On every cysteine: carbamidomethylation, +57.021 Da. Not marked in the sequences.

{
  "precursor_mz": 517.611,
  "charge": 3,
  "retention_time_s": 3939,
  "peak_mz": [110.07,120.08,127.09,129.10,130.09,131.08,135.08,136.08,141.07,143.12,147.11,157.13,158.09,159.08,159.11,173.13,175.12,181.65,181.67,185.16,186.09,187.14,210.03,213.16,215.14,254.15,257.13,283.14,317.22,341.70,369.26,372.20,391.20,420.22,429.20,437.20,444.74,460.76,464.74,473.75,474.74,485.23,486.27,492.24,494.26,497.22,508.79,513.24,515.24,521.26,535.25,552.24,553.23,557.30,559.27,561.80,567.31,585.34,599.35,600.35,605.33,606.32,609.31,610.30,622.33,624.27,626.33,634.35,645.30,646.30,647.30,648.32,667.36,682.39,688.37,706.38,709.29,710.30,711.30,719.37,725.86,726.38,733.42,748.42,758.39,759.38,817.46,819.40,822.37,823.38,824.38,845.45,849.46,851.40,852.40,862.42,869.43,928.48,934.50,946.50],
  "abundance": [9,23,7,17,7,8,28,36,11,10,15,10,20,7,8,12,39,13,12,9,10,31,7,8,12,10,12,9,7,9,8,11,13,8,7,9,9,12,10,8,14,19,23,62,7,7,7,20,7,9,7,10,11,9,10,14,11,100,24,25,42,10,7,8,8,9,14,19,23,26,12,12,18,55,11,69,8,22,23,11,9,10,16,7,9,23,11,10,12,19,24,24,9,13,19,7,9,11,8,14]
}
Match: RLVTDPYTLTTDR 0.99
PTMs: none | Molecular formula: C67H111N19O23 | Monoisotopic mass: 1549.8100 Da | Intensity explained: 38% | Cleavages seen: 8 of 12 | Taxon: Mycobacterium tuberculosis | Residues whose order the peaks leave open: R1-V3, T4-D5, T11-D12
Assigned peaks: 127.09 is b2-NH3(2+), 136.08 is imm Y, 158.09 is y1-NH3, 175.12 is y1, 341.70 is b6(2+), 369.26 is b3, 391.20 is y3, 464.74 is b8-H2O(2+), 473.75 is b8(2+), 474.74 is y8-H2O(2+), 492.24 is y4, 585.34 is b5, 605.33 is y5, 622.33 is b11-H2O(2+), 682.39 is b6, 688.37 is y6-H2O, 706.38 is y6, 817.46 is a7, 845.45 is b7, 852.40 is y7-NH3, 869.43 is y7, 928.48 is b8-H2O, 946.50 is b8
Probable co-eluting peptide: NAAQQLVLSADNM(ox)R, charge 3, m/z 516.26; its peaks: 186.09 is b2, 257.13 is b3, 513.24 is b5, 626.33 is b6, 709.29 is y6

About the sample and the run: The sample was taken from Mycobacterium tuberculosis H37Rv. Cleavage enzyme: trypsin. MS instrument: Orbitrap Eclipse.